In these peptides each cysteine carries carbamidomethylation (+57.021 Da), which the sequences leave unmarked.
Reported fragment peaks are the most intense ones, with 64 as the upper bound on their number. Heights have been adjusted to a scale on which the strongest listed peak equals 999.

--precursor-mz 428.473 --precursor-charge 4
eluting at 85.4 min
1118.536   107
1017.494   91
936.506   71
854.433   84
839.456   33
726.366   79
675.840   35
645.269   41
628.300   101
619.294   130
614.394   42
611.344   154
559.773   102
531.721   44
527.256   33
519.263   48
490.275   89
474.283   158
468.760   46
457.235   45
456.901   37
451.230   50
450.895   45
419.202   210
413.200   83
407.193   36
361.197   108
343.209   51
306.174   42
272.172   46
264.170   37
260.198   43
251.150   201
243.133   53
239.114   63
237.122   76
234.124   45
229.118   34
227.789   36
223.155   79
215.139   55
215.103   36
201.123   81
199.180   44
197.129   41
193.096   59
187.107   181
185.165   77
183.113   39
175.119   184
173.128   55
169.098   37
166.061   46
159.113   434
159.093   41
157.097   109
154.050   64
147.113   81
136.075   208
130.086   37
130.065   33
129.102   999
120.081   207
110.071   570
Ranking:
* GVSVLHTYQDHLWR (confidence 0.99)
Elemental formula: C78H115N23O21
Monoisotopic mass: 1709.8638 Da
Matched intensity: 72%
Bonds covered: 11 of 13
Source protein: Eukaryotic translation initiation factor 2D (Eif2d, Q61211)
Matched peaks:
1118.536   107 <y8>
1017.494   91 <y7>
936.506   71 <?>
854.433   84 <y6>
839.456   33 <b8-H2O>
726.366   79 <y5>
675.840   35 <b12 2+>
645.269   41 <?>
628.300   101 <y9 2+>
619.294   130 <b11 2+>
614.394   42 <?>
611.344   154 <y4>
559.773   102 <y8 2+>
531.721   44 <?>
527.256   33 <?>
519.263   48 <?>
490.275   89 <?>
474.283   158 <y3>
468.760   46 <?>
457.235   45 <y10 3+ M+1>
456.901   37 <y10 3+>
451.230   50 <b12 3+ M+1>
450.895   45 <b12 3+>
419.202   210 <y9 3+>
413.200   83 <b11 3+>
407.193   36 <?>
361.197   108 <y2>
343.209   51 <?>
306.174   42 <y4 2+>
272.172   46 <?>
264.170   37 <?>
260.198   43 <?>
251.150   201 <int(LH)>
243.133   53 <?>
239.114   63 <int(HT)>
237.122   76 <?>
234.124   45 <?>
229.118   34 <?>
227.789   36 <?>
223.155   79 <int(LH-CO)>
215.139   55 <?>
215.103   36 <?>
201.123   81 <?>
199.180   44 <?>
197.129   41 <?>
193.096   59 <?>
187.107   181 <int(VS)>
185.165   77 <?>
183.113   39 <?>
175.119   184 <y1>
173.128   55 <?>
169.098   37 <int(VS-H2O)>
166.061   46 <?>
159.113   434 <int(VS-CO)>
159.093   41 <Imm-W>
157.097   109 <b2>
154.050   64 <?>
147.113   81 <?>
136.075   208 <Imm-Y>
130.086   37 <?>
130.065   33 <?>
129.102   999 <a2>
120.081   207 <?>
110.071   570 <Imm-H>

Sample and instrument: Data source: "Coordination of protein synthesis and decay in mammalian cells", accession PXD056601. The sample originates from Mus musculus. The study asks how changes in global protein synthesis rates alter protein degradation and dilution rates in mammalian cells. It combines live-cell imaging and modelling with label-free proteomics of mouse fibroblasts (NIH/3T3) and mouse embryonic stem cells (CGR8) treated with cycloheximide or DMSO vehicle. Enzyme used for proteolysis: trypsin. The fragmentation method was HCD, and the measurements were made on Orbitrap Exploris 480.